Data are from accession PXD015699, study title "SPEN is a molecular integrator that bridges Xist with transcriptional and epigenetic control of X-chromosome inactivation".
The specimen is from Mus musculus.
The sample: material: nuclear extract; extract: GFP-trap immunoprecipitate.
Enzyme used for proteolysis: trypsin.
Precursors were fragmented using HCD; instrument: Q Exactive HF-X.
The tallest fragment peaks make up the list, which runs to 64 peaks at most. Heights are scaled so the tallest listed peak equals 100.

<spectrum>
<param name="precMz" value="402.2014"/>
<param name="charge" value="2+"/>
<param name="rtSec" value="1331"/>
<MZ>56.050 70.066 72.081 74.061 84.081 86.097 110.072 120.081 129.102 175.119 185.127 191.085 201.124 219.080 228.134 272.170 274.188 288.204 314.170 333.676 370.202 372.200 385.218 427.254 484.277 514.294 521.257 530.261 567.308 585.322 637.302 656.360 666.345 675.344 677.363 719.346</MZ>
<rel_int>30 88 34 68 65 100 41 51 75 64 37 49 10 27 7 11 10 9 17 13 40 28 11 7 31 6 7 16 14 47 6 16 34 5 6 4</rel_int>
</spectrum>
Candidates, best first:
* M[Oxidation]ATGLER[Label:13C(6)15N(4)] [very high]
PTMs: oxidation on M1 and a heavy SILAC label on R7
Theoretical neutral mass: 802.3883 Da
Share of listed intensity explained: 42%
Bond coverage: 6 of 6
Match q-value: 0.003
Observed mass: 802.388 Da
Annotation: 74.061 is immonium T; 86.097 is immonium L/I; 185.127 is y_1; 191.085 is a_2; 219.080 is b_2; 314.170 is y_2; 370.202 is prec-CH4SO^2+; 427.254 is y_3; 484.277 is y_4; 567.308 is y_5-H2O; 585.322 is y_5; 656.360 is y_6